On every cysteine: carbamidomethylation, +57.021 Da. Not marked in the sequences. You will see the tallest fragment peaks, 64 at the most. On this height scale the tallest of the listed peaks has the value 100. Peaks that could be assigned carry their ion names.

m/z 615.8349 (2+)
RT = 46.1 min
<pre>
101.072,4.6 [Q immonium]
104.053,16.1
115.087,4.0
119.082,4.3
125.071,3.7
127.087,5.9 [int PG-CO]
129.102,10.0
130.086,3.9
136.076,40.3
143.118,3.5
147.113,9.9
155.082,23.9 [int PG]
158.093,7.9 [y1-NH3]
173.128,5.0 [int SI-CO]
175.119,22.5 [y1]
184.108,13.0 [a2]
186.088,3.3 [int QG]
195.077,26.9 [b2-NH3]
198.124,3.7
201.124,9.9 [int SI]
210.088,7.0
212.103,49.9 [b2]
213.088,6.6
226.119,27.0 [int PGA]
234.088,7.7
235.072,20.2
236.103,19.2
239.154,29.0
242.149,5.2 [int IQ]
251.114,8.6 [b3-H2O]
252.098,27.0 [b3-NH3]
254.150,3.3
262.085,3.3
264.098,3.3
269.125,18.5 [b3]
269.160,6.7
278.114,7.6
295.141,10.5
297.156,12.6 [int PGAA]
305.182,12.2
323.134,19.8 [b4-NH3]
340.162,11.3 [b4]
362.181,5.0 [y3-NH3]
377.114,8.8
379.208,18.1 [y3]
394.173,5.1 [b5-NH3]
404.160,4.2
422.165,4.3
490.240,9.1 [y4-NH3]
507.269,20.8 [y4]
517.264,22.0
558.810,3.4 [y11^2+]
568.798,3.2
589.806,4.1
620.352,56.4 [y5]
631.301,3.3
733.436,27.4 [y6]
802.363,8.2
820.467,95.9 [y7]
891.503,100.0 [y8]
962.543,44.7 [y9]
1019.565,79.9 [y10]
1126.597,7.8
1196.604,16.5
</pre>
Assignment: NPGAASIIQGFR, probability 99%
Formula: C54H87N17O16
Calculated monoisotopic mass: 1229.6517 Da
Error: +2.9 ppm
Cleavages seen: 10 of 11
Protein match: Uncharacterized protein (TPE_0042, S5ZR86)
Residues: 119-130
Stretches of unproven order: G10-F11
Looks chimeric with: TCDIGSYMLGNNPDTGK [z=3] - y1 147.11, b2 262.09, y3 305.18, b3 377.11, y5 517.26, y6 631.30

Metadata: The sample: organism: Treponema pedis; material: cell pellet. Proteolytic enzyme: trypsin. Run on Q Exactive.